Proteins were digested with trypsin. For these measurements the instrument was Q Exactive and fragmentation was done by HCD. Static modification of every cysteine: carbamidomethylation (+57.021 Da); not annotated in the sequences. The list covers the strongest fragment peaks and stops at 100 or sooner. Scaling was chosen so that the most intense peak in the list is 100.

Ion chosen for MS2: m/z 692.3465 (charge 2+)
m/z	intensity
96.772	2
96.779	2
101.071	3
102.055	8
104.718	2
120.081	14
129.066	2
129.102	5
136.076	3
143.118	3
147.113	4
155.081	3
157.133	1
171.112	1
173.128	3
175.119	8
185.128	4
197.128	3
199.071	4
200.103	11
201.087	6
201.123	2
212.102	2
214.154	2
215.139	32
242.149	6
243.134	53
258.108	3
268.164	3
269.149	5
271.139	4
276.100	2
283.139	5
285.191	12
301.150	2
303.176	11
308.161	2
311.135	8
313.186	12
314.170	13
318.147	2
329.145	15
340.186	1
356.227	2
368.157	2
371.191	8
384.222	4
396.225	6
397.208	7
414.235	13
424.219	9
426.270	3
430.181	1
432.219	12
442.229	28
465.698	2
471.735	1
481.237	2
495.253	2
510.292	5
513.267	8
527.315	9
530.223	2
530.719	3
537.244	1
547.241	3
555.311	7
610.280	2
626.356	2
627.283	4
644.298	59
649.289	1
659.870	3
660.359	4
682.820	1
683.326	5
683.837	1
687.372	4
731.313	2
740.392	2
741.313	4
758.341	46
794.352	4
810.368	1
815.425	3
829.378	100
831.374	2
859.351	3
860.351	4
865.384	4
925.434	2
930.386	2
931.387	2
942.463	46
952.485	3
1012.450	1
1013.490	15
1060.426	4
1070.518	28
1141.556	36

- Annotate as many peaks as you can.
  * 829.38 = y7
* 644.30 = y5
* 243.13 = b2
* 942.46 = y8
* 758.34 = y6
* 1141.56 = y11
* 215.14 = a2
* 1070.52 = y10
* 442.23 = b5
* 329.15 = internal EAGA
* 1013.49 = y9
* 414.24 = a5
* 314.17 = b3
* 432.22 = y3
* 313.19 = internal AGAI
* 303.18 = y2
* 200.10 = internal AGA
* 424.22 = b5-18
* 527.32 = a6
* 371.19 = b4
* 175.12 = y1
* 102.06 = imm E
* 555.31 = b6
* 201.09 = internal EA
* 242.15 = internal GAI
* 396.23 = internal IANP
* 283.14 = internal ANP
* 185.13 = internal AI
* 741.31 = y6-17
* 101.07 = imm Q
* 258.11 = internal EQ
* 547.24 = y4
* 925.43 = y8-17
* 212.10 = internal NP
* 129.07 = internal AG
* 530.22 = y4-17
* 740.39 = b8
* 683.84 = precursor-17(2+)
* 471.74 = y8(2+)
* 157.13 = internal AI-28

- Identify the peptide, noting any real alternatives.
  1. LEAGAIANPDEQR: almost certain

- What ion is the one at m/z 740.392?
  m/z 740.392 corresponds to b8, i.e. the first 8 residues (LEAGAIAN), charge 1+.

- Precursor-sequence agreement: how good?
  The m/z calculates to 692.3468, so the error is -0.4 ppm.

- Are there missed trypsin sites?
  No, none.